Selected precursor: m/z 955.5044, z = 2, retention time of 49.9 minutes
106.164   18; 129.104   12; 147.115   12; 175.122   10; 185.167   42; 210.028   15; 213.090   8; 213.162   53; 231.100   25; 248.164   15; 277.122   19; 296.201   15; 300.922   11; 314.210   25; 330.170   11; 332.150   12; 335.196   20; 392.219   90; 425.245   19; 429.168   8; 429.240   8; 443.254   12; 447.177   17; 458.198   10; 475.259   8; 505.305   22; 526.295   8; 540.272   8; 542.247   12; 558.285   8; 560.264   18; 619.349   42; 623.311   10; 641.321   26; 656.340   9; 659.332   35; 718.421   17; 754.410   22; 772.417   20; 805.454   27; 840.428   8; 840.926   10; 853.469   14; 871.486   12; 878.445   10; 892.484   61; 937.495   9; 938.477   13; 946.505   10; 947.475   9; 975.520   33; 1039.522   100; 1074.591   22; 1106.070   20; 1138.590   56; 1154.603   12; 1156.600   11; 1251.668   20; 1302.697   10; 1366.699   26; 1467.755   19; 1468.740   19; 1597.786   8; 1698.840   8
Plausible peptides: {"VLTETDLVM(+15.99)SSVNIGSTK": 0.99}
Mods: oxidation on M9
Precursor error: +12.0 ppm
Share of listed intensity explained: 78%
Precursor neutral mass: 1908.994 Da
Order not fixed by the main ion series: V1-L2
Fragment matches: y10 at 1039.522, y4 at 392.219, y9 at 892.484, y11 at 1138.590, b2 at 213.162, a2 at 185.167, y6 at 619.349, b6 at 659.332, y10-CH4SO at 975.520, y8 at 805.454, b6-H2O at 641.321, y13 at 1366.699, b3 at 314.210, int TE at 231.100, y5 at 505.305, y11-CH4SO at 1074.591, b7-H2O at 754.410, y12 at 1251.668, b7 at 772.417, y3 at 335.196, y14 at 1467.755, b4-H2O at 425.245, int TETD at 447.177, y7 at 718.421, b3-H2O at 296.201, y2 at 248.164, b8-H2O at 853.469, b8 at 871.486, int TET at 332.150, y1-H2O at 129.104, y1 at 147.115, b4 at 443.254, int TDL at 330.170, y16-H2O 2+ isotope at 840.926, prec-H2O 2+ at 946.505, y13-CH4SO at 1302.697, b5-H2O at 526.295, y16-H2O 2+ at 840.428, int TDLV at 429.240, int TE-H2O at 213.090

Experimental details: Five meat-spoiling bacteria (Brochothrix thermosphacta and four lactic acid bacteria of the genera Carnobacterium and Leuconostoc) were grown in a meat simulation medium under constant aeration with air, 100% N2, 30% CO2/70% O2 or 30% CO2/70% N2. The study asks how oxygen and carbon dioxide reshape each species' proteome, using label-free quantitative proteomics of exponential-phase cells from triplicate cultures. Sample conditions: material: bacterial cells; medium: meat simulation medium; time: exponential growth phase. The digestion used trypsin. Recorded with HCD fragmentation (instrument: Q Exactive HF-X).